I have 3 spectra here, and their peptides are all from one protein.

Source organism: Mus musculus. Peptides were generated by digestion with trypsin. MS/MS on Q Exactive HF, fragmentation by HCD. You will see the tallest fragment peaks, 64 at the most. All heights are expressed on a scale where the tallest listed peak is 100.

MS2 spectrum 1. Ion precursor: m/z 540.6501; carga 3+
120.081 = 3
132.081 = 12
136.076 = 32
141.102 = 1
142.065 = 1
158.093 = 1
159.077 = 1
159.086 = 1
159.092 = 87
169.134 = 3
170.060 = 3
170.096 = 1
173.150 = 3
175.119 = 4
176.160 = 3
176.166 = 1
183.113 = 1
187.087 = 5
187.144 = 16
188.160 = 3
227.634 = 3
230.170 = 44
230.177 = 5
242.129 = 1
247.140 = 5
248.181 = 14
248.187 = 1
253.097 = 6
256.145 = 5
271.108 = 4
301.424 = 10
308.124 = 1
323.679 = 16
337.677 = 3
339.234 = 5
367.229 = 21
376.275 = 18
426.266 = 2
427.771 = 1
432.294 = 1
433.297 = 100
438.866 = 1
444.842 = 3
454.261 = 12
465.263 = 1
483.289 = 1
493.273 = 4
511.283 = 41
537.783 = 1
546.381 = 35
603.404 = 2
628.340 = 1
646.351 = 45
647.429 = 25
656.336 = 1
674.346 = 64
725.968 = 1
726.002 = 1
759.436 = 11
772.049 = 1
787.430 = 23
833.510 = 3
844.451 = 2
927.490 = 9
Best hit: [TMT6plex]-HSGYLWTIGK[TMT6plex] [confident, 99%]
Fragment assignments: 376.275 = y1 | 433.297 = y2 | 546.381 = y3 | 647.429 = y4 | 833.510 = y5 | 367.229 = b1 | 454.261 = b2 | 227.634 = b2(2+) | 511.283 = b3 | 256.145 = b3(2+) | 674.346 = b4 | 337.677 = b4(2+) | 787.430 = b5 | 537.783 = b7(2+) | 493.273 = b3-H2O | 247.140 = b3-H2O(2+) | 656.336 = b4-H2O | 339.234 = a1 | 426.266 = a2 | 483.289 = a3 | 646.351 = a4 | 759.436 = a5 | 308.124 = int(SGY) | 136.076 = Imm-Y | 159.092 = Imm-W | 230.170 = cleaved tag

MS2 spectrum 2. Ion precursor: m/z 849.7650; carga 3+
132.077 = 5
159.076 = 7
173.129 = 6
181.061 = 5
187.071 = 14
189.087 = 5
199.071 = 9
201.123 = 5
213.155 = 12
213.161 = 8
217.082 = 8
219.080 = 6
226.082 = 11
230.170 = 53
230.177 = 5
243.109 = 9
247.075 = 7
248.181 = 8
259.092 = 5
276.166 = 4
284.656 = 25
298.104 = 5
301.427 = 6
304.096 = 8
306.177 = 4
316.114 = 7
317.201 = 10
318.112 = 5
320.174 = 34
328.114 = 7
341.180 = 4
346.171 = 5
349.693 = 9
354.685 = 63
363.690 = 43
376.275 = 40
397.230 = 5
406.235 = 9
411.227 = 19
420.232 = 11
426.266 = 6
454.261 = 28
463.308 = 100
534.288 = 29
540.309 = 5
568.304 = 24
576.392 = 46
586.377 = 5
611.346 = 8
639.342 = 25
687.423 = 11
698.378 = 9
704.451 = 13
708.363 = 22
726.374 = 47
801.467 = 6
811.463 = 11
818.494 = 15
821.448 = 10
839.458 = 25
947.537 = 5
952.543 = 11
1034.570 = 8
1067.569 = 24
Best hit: [TMT6plex]-SHNASIIDMGEESENQLSK[TMT6plex] [confident, 99%]
Fragment assignments: 376.275 = y1 | 463.308 = y2 | 576.392 = y3 | 704.451 = y4 | 818.494 = y5 | 947.537 = y6 | 1034.570 = y7 | 317.201 = b1 | 454.261 = b2 | 568.304 = b3 | 284.656 = b3(2+) | 639.342 = b4 | 320.174 = b4(2+) | 726.374 = b5 | 363.690 = b5(2+) | 839.458 = b6 | 420.232 = b6(2+) | 952.543 = b7 | 1067.569 = b8 | 534.288 = b8(2+) | 687.423 = y4-NH3 | 801.467 = y5-NH3 | 708.363 = b5-H2O | 354.685 = b5-H2O(2+) | 821.448 = b6-H2O | 411.227 = b6-H2O(2+) | 426.266 = a2 | 540.309 = a3 | 611.346 = a4 | 698.378 = a5 | 811.463 = a6 | 159.076 = int(AS) | 173.129 = int(SI-CO) | 187.071 = int(GE) | 189.087 = int(ES-CO) | 199.071 = int(ES-H2O) | 201.123 = int(SI) | 217.082 = int(ES) | 219.080 = int(DM-CO) | 243.109 = int(NQ) | 247.075 = int(DM) | 259.092 = int(EE) | 298.104 = int(GEE-H2O) | 304.096 = int(DMG) | 316.114 = int(GEE) | 318.112 = int(MGE) | 230.170 = cleaved tag

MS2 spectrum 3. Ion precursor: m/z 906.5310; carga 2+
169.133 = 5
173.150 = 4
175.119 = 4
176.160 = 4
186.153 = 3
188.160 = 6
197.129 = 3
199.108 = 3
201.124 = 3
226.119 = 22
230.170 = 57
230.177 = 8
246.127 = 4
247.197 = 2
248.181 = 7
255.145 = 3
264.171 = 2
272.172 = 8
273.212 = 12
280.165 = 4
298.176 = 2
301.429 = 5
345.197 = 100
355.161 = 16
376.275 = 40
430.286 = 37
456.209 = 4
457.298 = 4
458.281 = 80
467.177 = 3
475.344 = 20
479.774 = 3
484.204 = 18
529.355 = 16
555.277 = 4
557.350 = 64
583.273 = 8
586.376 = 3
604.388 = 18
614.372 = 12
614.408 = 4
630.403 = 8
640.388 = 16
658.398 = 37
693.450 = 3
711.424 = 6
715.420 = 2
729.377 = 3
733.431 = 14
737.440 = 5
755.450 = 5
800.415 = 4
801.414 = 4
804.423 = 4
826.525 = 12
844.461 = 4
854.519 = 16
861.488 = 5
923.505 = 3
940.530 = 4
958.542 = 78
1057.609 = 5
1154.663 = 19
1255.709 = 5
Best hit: [TMT6plex]-DIVTPVPQEEVK[TMT6plex] [confident, 99%]
Fragment assignments: 376.275 = y1 | 475.344 = y2 | 604.388 = y3 | 733.431 = y4 | 861.488 = y5 | 958.542 = y6 | 479.774 = y6(2+) | 1057.609 = y7 | 1154.663 = y8 | 1255.709 = y9 | 345.197 = b1 | 458.281 = b2 | 557.350 = b3 | 658.398 = b4 | 755.450 = b5 | 854.519 = b6 | 586.376 = y3-H2O | 715.420 = y4-H2O | 844.461 = y5-NH3 | 940.530 = y6-H2O | 640.388 = b4-H2O | 737.440 = b5-H2O | 430.286 = a2 | 529.355 = a3 | 630.403 = a4 | 826.525 = a6 | 169.133 = int(PV-CO) | 197.129 = int(PV) | 199.108 = int(TP) | 201.124 = int(VT) | 226.119 = int(PQ) | 280.165 = int(VTP-H2O) | 298.176 = int(VTP) | 355.161 = int(PQE) | 484.204 = int(PQEE) | 583.273 = int(PQEEV) | 230.170 = cleaved tag

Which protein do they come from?
Calcium-dependent secretion activator 1 (Cadps, Q80TJ1).

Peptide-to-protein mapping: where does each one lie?
SHNASIIDMGEESENQLSK (371-389), HSGYLWTIGK (522-531), DIVTPVPQEEVK (826-837).

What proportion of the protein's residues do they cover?
Together they cover 41 out of 1355 residues (3%).